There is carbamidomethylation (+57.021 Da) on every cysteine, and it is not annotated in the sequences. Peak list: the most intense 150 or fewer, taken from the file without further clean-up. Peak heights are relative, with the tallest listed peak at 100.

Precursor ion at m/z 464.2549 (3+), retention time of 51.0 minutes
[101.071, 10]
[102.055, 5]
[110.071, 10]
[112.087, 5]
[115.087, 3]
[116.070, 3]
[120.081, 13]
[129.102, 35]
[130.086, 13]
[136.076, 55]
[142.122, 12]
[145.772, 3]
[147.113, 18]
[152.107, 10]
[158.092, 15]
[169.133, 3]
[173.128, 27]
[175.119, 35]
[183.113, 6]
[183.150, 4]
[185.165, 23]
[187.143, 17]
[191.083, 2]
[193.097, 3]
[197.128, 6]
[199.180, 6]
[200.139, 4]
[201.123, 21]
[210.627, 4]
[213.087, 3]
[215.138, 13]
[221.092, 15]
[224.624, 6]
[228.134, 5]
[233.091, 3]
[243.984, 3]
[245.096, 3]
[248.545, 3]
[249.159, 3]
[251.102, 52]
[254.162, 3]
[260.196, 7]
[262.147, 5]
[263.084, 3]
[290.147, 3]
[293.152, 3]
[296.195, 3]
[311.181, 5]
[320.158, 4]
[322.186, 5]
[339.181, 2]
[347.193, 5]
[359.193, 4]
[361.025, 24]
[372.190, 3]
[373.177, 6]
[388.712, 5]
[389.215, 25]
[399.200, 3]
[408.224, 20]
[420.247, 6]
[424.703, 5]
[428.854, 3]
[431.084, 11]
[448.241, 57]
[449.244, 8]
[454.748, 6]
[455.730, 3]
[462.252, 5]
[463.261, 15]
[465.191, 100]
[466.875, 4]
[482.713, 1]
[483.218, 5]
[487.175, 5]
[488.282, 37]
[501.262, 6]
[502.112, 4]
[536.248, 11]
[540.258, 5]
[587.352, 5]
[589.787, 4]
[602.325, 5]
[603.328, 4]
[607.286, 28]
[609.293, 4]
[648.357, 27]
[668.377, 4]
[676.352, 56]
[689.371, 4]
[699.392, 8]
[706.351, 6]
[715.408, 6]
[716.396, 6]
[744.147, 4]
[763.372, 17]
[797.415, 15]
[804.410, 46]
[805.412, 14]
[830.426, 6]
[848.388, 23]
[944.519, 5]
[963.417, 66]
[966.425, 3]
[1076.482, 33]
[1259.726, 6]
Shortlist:
* RPGHIDQVVVDR: confident, 99%
Modified residues: none; Calculated mass: 1389.7477 Da; Precursor error: -3.5 ppm; Bond coverage: 10 of 11; Precursor neutral mass: 1389.743 Da
Fragment annotation:
101.071 → immonium Q
110.071 → immonium H
112.087 → immonium R-NH3
158.092 → y1-NH3
175.119 → y1
224.624 → b4^2+
254.162 → b2
290.147 → y2
311.181 → b3
372.190 → y3-NH3
389.215 → y3
420.247 → a4
448.241 → b4
449.244 → b4 isotope
488.282 → y4
587.352 → y5
648.357 → a6
676.352 → b6
715.408 → y6
804.410 → b7
805.412 → b7 isotope
830.426 → y7
Likely also present: LTVIDDMSRPDK/3 at m/z 463.91, with y1 147.113, b2 215.138, y3 359.193, y5 602.325, y7 848.388, y8 963.417

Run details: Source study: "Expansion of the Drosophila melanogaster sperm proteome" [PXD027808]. The sample analysed here came from Drosophila melanogaster. Experimental condition: strain: w1118; material: sperm from seminal vesicles; time: 7 days old; medium: cornmeal medium. Digestion was done with trypsin. Note that the instrument was Q Exactive.